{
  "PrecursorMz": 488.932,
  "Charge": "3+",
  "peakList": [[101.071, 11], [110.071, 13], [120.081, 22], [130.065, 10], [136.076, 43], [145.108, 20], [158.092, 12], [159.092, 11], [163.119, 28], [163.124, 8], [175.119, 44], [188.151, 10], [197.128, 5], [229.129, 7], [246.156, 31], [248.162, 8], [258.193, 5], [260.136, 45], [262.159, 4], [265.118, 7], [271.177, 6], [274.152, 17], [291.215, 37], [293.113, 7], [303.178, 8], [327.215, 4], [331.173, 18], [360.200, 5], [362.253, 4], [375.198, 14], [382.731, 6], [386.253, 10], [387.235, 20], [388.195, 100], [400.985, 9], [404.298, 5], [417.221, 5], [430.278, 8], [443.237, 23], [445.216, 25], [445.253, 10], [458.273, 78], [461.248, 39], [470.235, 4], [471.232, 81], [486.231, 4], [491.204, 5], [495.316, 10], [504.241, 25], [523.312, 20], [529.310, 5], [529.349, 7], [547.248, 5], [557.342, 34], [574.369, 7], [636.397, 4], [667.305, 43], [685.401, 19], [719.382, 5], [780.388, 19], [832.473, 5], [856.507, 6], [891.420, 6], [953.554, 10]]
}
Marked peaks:
* 458.273 = b3
* 175.119 = y1
* 667.305 = y5
* 136.076 = immonium Y
* 557.342 = b4
* 246.156 = y2
* 504.241 = y4
* 387.235 = b2
* 145.108 = intact tag
* 780.388 = y6
* 685.401 = b5
* 274.152 = b1
* 375.198 = y3
* 158.092 = y1-NH3
* 101.071 = immonium Q
* 430.278 = a3
* 229.129 = y2-NH3
* 529.349 = a4
* 891.420 = y7-NH3
* 486.231 = y4-H2O
Match: [+144.1021]-ELAVQIYEEAR
Probability: 99%
Lower-ranked matches: none in contention
PTMs: an iTRAQ 4-plex tag on the N-terminus; Chemical formula: C62[13C]3H105N16[15N]O21; Monoisotopic mass: 1463.7742 Da; Matched intensity: 41%; Bonds covered: 10 of 10; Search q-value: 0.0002

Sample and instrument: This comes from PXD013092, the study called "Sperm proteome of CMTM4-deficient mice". The material is from Mus musculus. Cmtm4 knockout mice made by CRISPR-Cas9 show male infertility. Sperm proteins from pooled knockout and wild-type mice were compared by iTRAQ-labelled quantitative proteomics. Protease: trypsin. These spectra were measured on Q Exactive.